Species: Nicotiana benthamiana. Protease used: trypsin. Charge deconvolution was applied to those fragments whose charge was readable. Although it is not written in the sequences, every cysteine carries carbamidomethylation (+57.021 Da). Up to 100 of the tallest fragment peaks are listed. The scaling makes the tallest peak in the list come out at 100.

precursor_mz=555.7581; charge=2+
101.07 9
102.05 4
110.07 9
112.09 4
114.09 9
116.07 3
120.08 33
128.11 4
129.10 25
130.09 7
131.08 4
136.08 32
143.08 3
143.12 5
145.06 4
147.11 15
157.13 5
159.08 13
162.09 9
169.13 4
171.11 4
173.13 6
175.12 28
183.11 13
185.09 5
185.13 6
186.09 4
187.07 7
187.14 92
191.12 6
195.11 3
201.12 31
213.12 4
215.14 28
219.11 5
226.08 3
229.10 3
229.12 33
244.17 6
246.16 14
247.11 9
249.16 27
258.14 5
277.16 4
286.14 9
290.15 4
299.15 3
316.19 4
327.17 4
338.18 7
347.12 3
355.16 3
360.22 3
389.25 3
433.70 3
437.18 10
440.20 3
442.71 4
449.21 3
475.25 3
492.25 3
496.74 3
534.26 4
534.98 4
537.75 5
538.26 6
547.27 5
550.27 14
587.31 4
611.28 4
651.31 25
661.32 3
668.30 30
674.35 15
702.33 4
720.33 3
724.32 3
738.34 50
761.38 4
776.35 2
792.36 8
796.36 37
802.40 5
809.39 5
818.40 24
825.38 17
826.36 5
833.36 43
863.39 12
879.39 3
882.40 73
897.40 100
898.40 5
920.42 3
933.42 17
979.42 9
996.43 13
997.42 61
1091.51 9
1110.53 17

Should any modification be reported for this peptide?
Yes. Modification list: oxidation on M8.

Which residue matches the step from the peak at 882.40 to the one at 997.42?
With a residue mass of 115.03, aspartate (D) matches the gap of 115.02.

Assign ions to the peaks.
{"175.12": "y1 +R", "290.15": "y2 +D", "437.18": "y3 +M[+15.9949]", "550.27": "y4 +I", "651.31": "y5 +T", "738.34": "y6 +S", "825.38": "y7 +S", "882.40": "y8 +G", "997.42": "y9 +D", "229.12": "b2 +LD", "286.14": "b3 +G", "587.31": "y5-64", "674.35": "y6-64", "720.33": "y6-18", "761.38": "y7-64", "818.40": "y8-64", "933.42": "y9-64", "979.42": "y9-18", "355.16": "b4-18", "201.12": "a2", "258.14": "a3", "347.12": "DGSS internal", "449.21": "STIM[+15.9949] internal", "112.09": "imm R-17"}

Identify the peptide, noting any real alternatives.
LDGSSTIM[+15.9949]DR
Probability: 99%
Could also be: none found

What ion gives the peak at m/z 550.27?
The ion observed at m/z 550.27 is y4. It represents the last 4 residues (IMDR), charge 1+.

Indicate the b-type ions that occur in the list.
b2 and b3.